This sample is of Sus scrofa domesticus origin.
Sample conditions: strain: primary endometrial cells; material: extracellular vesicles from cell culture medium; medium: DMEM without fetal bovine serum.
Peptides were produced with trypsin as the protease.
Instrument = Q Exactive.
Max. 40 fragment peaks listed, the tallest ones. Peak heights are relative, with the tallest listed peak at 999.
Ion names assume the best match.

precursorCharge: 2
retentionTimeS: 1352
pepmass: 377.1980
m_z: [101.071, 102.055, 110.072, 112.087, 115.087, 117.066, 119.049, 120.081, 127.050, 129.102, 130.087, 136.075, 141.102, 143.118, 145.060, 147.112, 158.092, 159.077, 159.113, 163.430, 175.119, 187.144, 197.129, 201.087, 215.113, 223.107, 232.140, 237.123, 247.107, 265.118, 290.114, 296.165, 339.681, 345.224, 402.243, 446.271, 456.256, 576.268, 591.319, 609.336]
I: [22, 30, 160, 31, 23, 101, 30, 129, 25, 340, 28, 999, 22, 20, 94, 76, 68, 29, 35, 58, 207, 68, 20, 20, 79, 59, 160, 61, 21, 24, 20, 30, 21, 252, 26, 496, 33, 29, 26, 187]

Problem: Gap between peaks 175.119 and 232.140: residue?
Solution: It works out to 57.021, which fits glycine (G) (residue mass 57.021).

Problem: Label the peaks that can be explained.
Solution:
* 175.119 = y1 +R
* 232.140 = y2 +G
* 345.224 = y3 +I
* 446.271 = y4 +T
* 609.336 = y5 +Y
* 145.060 = b2 +GS
* 158.092 = y1-17
* 215.113 = y2-17
* 591.319 = y5-18
* 296.165 = y5-18(2+)
* 339.681 = y6-18(2+)
* 127.050 = b2-18
* 290.114 = b3-18
* 117.066 = a2
* 237.123 = internal-YT-28
* 247.107 = internal-YT-18
* 265.118 = internal-YT
* 112.087 = immonium R-17
* 136.075 = immonium Y

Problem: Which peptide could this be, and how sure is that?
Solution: GSYTIGR, probability 0.99

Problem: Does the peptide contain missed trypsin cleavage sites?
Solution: Count: 0.

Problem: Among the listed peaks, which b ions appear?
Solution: b2.

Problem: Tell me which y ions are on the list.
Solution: y1, y2, y3, y4 and y5.

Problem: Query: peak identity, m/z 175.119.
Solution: The identity of the m/z 175.119 peak is y1: the last residue (R), charge 1+.